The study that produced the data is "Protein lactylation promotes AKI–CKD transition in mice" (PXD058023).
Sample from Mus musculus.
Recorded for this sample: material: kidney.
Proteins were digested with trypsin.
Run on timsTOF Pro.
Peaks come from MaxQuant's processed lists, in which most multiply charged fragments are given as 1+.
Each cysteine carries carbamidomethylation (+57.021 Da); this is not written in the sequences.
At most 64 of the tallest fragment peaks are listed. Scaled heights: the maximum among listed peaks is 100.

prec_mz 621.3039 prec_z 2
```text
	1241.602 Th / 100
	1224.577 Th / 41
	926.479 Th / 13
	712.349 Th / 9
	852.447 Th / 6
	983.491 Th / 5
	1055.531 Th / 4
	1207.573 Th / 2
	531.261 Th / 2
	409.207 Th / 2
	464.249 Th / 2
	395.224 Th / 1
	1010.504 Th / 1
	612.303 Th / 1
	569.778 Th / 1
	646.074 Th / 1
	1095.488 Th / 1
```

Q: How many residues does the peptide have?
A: 9 amino acid residues.

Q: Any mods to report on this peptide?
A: Yes, it bears hydroxyisobutyrylation on K3.

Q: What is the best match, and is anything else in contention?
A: WEK[hydroxyisobutyryl]TSETFK
Estimated probability: 90%
Alternative assignments: none found

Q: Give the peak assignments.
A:
| m/z | ion |
|---|---|
| 1241.602 | parent |
| 926.479 | y7 |
| 712.349 | y6 |
| 1055.531 | y8 |
| 395.224 | y3 |
| 612.303 | parent-H2O^2 |
| 1095.488 | b8 |

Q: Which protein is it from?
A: Cytoplasmic dynein 1 heavy chain 1 (Dync1h1, Q9JHU4), residues 3487 to 3495.